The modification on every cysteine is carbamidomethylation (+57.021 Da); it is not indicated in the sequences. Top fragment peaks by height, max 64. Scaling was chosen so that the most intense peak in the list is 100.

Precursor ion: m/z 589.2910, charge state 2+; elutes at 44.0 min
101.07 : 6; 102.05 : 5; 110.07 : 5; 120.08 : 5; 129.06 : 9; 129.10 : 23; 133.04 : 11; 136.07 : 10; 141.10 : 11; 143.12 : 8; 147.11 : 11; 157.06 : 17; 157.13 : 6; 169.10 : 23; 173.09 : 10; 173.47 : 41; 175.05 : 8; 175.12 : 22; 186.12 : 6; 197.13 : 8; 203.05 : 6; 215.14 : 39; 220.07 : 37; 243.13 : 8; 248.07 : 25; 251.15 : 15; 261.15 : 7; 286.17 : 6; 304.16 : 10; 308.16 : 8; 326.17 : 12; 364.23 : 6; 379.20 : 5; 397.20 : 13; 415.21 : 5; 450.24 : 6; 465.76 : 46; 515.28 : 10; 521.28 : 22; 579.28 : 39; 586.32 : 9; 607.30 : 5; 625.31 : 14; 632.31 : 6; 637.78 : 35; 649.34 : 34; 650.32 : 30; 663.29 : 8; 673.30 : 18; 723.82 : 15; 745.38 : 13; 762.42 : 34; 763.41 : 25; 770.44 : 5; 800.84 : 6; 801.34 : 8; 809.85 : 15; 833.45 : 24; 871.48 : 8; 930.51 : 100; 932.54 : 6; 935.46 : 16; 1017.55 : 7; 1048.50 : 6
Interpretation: CSPALQAQFR
Estimated confidence: 0.99
Not ruled out: none
Chemical formula: C50H80N16O15S | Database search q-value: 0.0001 | Protein: carbonyl reductase (NADPH) (ROHU_020449, A0A498N8S3) | Location: 150-159 | Organism: Labeo rohita | Order not fixed by the main ion series: Q8-F9
Peak identities:
101.07 : 6 imm Q; 102.05 : 5 ?; 110.07 : 5 ?; 120.08 : 5 imm F; 129.06 : 9 ?; 129.10 : 23 ?; 133.04 : 11 a(1); 136.07 : 10 ?; 141.10 : 11 ?; 143.12 : 8 ?; 147.11 : 11 ?; 157.06 : 17 ?; 157.13 : 6 ?; 169.10 : 23 ?; 173.09 : 10 ?; 173.47 : 41 ?; 175.05 : 8 ?; 175.12 : 22 y(1); 186.12 : 6 ?; 197.13 : 8 ?; 203.05 : 6 ?; 215.14 : 39 ?; 220.07 : 37 a(2); 243.13 : 8 ?; 248.07 : 25 b(2); 251.15 : 15 ?; 261.15 : 7 ?; 286.17 : 6 ?; 304.16 : 10 ?; 308.16 : 8 ?; 326.17 : 12 ?; 364.23 : 6 ?; 379.20 : 5 ?; 397.20 : 13 ?; 415.21 : 5 ?; 450.24 : 6 y(3); 465.76 : 46 y(8)(2+); 515.28 : 10 ?; 521.28 : 22 y(4); 579.28 : 39 ?; 586.32 : 9 ?; 607.30 : 5 ?; 625.31 : 14 ?; 632.31 : 6 y(5)-NH3; 637.78 : 35 ?; 649.34 : 34 y(5); 650.32 : 30 ?; 663.29 : 8 ?; 673.30 : 18 ?; 723.82 : 15 ?; 745.38 : 13 ?; 762.42 : 34 y(6); 763.41 : 25 ?; 770.44 : 5 ?; 800.84 : 6 ?; 801.34 : 8 ?; 809.85 : 15 ?; 833.45 : 24 y(7); 871.48 : 8 ?; 930.51 : 100 y(8); 932.54 : 6 ?; 935.46 : 16 ?; 1017.55 : 7 y(9); 1048.50 : 6 ?

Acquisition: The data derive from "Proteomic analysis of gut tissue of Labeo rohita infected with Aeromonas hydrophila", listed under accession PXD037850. Taxon: Labeo rohita. For digestion, trypsin was used. Precursors were fragmented using HCD; instrument: Orbitrap Fusion.